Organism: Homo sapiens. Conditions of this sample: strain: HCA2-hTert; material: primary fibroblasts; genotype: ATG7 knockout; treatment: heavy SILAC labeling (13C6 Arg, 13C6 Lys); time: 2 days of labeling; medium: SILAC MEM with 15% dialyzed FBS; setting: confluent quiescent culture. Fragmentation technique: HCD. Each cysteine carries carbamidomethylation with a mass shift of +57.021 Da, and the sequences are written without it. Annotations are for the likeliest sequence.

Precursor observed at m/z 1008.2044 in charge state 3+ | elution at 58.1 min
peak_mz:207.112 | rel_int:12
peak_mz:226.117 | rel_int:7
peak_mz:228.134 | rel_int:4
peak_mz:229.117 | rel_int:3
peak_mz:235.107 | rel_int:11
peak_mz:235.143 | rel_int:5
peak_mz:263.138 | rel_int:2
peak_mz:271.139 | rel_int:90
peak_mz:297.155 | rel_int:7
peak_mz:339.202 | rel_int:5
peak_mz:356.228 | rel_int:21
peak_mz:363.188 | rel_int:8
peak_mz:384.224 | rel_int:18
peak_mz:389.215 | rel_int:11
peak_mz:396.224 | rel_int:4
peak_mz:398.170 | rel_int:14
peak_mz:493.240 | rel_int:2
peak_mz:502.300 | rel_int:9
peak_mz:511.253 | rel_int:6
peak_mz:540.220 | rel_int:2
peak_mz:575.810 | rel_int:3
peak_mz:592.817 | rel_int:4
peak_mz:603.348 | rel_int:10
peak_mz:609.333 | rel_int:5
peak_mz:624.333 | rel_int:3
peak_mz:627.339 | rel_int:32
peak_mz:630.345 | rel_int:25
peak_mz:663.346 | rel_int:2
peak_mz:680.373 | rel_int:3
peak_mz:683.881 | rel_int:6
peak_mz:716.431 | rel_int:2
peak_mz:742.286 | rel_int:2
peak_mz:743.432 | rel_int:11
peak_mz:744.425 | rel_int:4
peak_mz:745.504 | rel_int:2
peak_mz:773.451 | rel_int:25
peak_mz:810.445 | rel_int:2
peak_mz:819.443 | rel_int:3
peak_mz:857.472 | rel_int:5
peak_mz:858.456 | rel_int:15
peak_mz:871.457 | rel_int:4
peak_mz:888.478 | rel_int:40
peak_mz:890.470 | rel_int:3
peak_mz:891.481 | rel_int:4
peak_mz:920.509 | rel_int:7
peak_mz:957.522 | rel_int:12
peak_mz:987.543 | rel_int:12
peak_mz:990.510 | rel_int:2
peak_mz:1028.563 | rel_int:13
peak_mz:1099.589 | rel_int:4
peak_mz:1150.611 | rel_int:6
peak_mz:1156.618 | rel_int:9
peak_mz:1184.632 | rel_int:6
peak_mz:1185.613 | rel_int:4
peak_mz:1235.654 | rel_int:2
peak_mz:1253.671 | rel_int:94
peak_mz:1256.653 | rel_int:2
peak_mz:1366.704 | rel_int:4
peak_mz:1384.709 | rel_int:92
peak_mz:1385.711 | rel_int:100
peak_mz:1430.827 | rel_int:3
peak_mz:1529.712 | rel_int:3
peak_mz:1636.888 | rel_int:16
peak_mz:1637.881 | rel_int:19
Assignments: 363.188 -> y3; 630.345 -> y6; 743.432 -> y7; 858.456 -> y8; 957.522 -> y9; 1028.563 -> y10; 1099.589 -> y11; 1156.618 -> y12; 1253.671 -> y13; 627.339 -> y13++; 683.881 -> y14++; 1636.888 -> y17; 1235.654 -> y13-H2O; 226.117 -> int(PGA); 271.139 -> int(GVN); 297.155 -> int(PGAA); 339.202 -> int(LPGA); 384.224 -> int(GVNL); 396.224 -> int(PGAAV); 511.253 -> int(PGAAVD); 1637.881 -> y17 isotope
First choice: VTEVENGGSLGSKKGVNLPGAAVDLPAVSEK (0.90)
PTMs: none
Theoretical neutral mass: 3021.5982 Da
Error: -2.3 ppm
Share of listed intensity explained: 46%
Cleavages seen: 11 of 30
From protein: Pyruvate kinase PKM (PKM, P14618)
Residues: 194-224
Organism: Homo sapiens